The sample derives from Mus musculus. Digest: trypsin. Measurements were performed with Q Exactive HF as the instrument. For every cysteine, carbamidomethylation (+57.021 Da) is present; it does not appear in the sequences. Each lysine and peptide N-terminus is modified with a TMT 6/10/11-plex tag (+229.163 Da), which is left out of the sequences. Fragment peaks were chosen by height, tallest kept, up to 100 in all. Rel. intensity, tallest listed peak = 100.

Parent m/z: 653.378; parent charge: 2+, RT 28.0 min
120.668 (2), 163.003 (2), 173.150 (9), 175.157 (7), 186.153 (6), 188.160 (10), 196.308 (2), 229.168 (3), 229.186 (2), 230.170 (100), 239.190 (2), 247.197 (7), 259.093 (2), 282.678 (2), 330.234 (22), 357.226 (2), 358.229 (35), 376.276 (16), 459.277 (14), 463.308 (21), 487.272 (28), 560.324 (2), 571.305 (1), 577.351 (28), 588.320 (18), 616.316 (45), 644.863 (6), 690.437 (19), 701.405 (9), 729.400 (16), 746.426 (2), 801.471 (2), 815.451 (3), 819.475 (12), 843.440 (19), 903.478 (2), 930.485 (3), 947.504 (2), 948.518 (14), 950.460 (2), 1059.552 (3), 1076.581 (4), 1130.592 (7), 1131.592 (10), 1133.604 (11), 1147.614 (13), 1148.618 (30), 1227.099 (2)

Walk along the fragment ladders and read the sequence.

The precursor at m/z 653.378 with charge 2+ has a neutral mass of 1304.741 Da.

For the y series, read from the C-terminus and start from water plus a proton (19.018):
y1 376.276: +357.258 = K(+229.16)
y2 463.308: +87.032 = S
y3 577.351: +114.043 = N
y4 690.437: +113.086 = L/I
y5 819.475: +129.038 = E
y6 948.518: +129.043 = E
Spacing between the final y ion and MH+: 357.23 = Q with the terminal +229.16

The b series goes from the N-terminus, and its starting value is a proton (1.007):
b1 358.229: +357.222 = Q with the terminal +229.16
b2 487.272: +129.043 = E
b3 616.316: +129.044 = E
b4 729.400: +113.084 = L/I
b5 843.440: +114.040 = N
From the last b ion to the whole peptide (MH+ - H2O): 444.30 = a gap that could be K(+229.16) + S

The peptide comes out as QEELNSK, calculated mass 1304.734 Da. Note that the steps do not separate L from I.

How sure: almost certain, 99%
Identified fragments: 376.276 is y1; 463.308 is y2; 577.351 is y3; 690.437 is y4; 819.475 is y5; 948.518 is y6; 358.229 is b1; 487.272 is b2; 616.316 is b3; 729.400 is b4; 843.440 is b5; 560.324 is y3-NH3; 801.471 is y5-H2O; 330.234 is a1; 459.277 is a2; 588.320 is a3; 701.405 is a4; 815.451 is a5; 644.863 is precursor-NH3++; 259.093 is internal EE; 230.170 is tag ion